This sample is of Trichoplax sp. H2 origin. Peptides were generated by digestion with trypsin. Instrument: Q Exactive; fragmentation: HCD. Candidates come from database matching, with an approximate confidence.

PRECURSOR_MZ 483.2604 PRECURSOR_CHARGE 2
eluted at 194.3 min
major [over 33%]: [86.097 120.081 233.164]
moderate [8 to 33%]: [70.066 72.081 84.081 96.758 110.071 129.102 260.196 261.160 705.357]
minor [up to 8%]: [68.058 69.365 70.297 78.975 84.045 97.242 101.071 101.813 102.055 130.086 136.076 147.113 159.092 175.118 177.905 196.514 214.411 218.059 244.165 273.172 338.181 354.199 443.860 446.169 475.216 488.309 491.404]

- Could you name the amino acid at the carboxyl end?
  It is lysine (K).

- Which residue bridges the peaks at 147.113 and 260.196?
  Subtraction gives 113.083, which matches the residue mass of leucine or isoleucine (L/I) (113.084).

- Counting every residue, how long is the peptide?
  Residue count: 8.

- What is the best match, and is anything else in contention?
  FLGC[Carbamidomethyl]IDLK, 0.90

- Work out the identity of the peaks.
  147.113 [y1] | 260.196 [y2] | 488.309 [y4] | 705.357 [y6] | 261.160 [b2] | 129.102 [y1-H2O] | 130.086 [y1-NH3] | 233.164 [a2] | 218.059 [internal GC[Carbamidomethyl]] | 446.169 [internal GC[Carbamidomethyl]ID] | 84.081 [immonium K-NH3] | 86.097 [immonium L/I] | 120.081 [immonium F]

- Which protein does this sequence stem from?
  26S proteasome non-ATPase regulatory subunit 13 (TRIADDRAFT_64377, B3SC01, Trichoplax adhaerens), residues 185 to 192.

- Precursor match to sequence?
  We calculate m/z 483.2599, so the error is +1.1 ppm.